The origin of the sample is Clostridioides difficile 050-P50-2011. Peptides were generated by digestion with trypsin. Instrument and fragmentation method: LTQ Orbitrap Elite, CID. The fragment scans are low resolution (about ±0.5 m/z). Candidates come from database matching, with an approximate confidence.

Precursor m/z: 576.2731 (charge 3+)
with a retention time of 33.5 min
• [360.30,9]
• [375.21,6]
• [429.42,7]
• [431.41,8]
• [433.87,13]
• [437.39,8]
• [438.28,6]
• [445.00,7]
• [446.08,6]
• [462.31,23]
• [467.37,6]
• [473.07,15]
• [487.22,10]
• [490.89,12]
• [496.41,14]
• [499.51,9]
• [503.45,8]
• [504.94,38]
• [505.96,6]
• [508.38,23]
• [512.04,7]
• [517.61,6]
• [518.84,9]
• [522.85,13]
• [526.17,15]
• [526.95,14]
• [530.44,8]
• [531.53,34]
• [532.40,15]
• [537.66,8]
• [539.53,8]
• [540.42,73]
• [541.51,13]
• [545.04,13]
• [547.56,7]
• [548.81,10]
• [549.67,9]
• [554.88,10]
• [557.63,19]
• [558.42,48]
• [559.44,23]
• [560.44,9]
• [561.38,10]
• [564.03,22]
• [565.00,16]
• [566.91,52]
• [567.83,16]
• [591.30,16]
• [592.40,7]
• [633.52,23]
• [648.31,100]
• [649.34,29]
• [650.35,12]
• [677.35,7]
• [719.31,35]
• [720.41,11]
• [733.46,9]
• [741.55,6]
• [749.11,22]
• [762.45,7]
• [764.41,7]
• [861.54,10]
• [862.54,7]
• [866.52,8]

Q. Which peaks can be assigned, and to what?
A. y6 at 648.31 | b10²⁺ at 540.42 | b9²⁺ at 504.94 | y7 at 719.31 | y6 iso1 at 649.34 | b12²⁺ at 633.52 | y4 or y9²⁺ at 462.31 | y14²⁺ at 749.11 | y5 at 591.30 | y8²⁺ at 433.87 | y7 iso1 at 720.41 | y7²⁺ at 360.30 | b6 at 733.46 | b8²⁺ at 431.41 | y5 iso1 at 592.40 | y3 at 375.21 | b14²⁺ at 741.55

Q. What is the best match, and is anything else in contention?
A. TEKNLM[Oxidation]AGFAGESEAR
Confidence in the match: very high, 99%

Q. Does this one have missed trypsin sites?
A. 1 in total, after K3.